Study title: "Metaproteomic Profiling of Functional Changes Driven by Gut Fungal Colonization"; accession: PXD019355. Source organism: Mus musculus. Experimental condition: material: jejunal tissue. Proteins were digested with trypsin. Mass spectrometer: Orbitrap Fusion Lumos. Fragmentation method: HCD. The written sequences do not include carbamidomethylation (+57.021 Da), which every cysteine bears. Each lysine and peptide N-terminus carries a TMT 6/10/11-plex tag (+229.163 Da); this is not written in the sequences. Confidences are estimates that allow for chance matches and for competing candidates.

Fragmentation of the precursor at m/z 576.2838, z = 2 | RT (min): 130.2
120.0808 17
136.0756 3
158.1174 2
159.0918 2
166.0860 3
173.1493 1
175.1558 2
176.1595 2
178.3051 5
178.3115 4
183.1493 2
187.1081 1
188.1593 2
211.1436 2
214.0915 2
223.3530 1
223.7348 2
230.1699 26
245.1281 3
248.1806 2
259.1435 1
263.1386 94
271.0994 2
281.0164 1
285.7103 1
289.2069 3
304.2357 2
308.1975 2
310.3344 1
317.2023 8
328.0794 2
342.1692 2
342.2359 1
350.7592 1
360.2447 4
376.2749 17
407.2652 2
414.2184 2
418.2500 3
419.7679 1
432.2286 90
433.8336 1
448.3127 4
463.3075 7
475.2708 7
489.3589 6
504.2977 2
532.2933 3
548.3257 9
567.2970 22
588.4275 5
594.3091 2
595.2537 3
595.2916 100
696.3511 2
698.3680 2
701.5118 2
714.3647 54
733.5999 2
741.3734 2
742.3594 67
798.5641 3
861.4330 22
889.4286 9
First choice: SDYFFPF, 98%
Molecular formula: C56[13C]4H75N8[15N]O14
Precursor mass error: -0.7 ppm
Backbone bonds with an ion: 6 of 6
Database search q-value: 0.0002
Observed mass: 1150.553 Da
Termini: one end was not made by the enzyme
Residues the ladder does not order: none
Ion assignments: y1 (166.09), y2 (263.14), b1 (317.20), b2 (432.23), b3 (595.29), b4 (742.36), b5 (889.43), y2-H2O (245.13), b2-H2O (414.22), a1 (289.21), a3 (567.30), a4 (714.36), a5 (861.43), imm. F (120.08), imm. Y (136.08), whole tag (230.17)